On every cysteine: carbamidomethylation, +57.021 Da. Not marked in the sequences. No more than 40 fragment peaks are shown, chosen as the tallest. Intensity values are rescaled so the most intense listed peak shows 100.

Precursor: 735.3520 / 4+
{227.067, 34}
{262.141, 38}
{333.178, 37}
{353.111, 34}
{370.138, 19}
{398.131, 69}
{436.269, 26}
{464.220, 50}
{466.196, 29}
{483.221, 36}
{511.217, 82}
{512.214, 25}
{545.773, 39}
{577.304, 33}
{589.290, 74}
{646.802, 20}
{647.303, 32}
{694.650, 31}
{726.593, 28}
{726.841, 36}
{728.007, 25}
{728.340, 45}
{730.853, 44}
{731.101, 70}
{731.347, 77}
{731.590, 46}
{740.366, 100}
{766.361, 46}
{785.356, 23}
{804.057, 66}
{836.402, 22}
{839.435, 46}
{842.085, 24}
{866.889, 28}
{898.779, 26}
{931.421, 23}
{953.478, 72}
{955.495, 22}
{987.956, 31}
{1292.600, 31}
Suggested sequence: EDGNILGHKLEYNYN[+0.9840]SHNVYIMADK
Confidence in the match: 0.98
Mods: deamidation on N15 | Chemical formula: C129H192N34O43S | Calculated monoisotopic mass: 2937.3603 Da | Precursor mass error: +6.3 ppm | Bond coverage: 19 of 24 | Protein match: Green fluorescent protein (GFP, P42212) | Residues: 132-156 | Species: Aequorea victoria
Labelled peaks:
b2-H2O	227.07
y2	262.14
y3	333.18
b4-H2O	398.13
int(LGHK)	436.27
y4	464.22
b5-H2O	511.22
y9++	545.77
y5	577.30
y10++	589.29
y11++	646.80
y12++	728.34
prec-H2O++++	730.85
prec-NH3++++	731.10
prec-NH3++++ M+1	731.35
y6	740.37
y19+++	766.36
y13++	785.36
y20+++	804.06
b8	836.40
y7	839.44
y14++	866.89
y23+++	898.78
y15++	931.42
y8	953.48
y16++	987.96
y11	1292.60

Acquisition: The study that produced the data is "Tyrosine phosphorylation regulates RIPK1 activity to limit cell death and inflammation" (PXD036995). Species: Homo sapiens. Conditions of this sample: strain: HEK293T; material: cells; genotype: overexpression of Flag-tagged human RIPK1; treatment: anti-Flag pull-down of Flag-RIPK1; extract: anti-Flag immunoprecipitate, in-gel tryptic digest. The digesting enzyme was trypsin. Instrument: Orbitrap Fusion, HCD.